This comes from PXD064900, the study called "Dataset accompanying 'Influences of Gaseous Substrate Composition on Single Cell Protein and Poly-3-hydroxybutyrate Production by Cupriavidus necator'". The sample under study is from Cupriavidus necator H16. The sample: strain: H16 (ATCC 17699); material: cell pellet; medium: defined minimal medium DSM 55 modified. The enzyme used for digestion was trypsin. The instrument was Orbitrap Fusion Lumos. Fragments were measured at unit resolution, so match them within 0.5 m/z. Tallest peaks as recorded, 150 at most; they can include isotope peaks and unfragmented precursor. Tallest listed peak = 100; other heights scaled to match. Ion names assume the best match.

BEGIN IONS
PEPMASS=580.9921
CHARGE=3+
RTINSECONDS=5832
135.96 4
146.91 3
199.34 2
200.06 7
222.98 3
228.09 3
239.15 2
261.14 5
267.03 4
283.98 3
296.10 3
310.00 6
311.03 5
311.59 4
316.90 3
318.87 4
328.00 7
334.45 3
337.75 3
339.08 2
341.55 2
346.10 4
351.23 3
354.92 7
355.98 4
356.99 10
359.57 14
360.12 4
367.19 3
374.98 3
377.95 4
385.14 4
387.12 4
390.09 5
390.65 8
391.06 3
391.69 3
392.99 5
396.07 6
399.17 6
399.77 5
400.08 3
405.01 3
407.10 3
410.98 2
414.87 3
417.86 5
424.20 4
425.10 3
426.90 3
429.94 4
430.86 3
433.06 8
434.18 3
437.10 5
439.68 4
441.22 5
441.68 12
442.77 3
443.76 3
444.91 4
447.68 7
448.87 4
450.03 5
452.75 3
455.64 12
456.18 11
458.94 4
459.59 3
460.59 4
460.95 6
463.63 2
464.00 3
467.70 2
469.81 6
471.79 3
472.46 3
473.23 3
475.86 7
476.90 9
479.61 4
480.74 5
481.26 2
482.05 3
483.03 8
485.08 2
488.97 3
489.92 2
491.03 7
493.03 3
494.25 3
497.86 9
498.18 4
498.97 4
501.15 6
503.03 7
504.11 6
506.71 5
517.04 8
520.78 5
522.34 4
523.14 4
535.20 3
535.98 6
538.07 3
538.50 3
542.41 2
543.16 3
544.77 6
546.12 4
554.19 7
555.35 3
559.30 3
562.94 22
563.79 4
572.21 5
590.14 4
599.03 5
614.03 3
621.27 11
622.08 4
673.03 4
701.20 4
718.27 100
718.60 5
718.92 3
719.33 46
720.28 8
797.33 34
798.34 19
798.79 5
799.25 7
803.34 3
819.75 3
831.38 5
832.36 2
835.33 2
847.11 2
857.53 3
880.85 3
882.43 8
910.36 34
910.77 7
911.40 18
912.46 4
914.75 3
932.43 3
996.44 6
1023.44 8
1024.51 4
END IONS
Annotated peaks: y4 346.10 | y7 +SST 621.27 | y8 +P 718.27 | y8++ 359.57 | y9 +I 831.38 | b5 441.22 | b8 +LEN 797.33 | b9 +I 910.36 | b9++ 455.64 | y7 isotope 622.08 | b8 isotope 798.34 | y9 isotope 832.36
Top hit: GGRGILENIIPSSTGAAK
How sure: 99%
Elemental formula: C74H129N23O25
Calculated monoisotopic mass: 1739.9530 Da
Mass error: +0.8 ppm
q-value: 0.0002
Source protein: Glyceraldehyde-3-phosphate dehydrogenase (gapA, Q0K700)
Location: 197-214
Observed mass: 1739.954 Da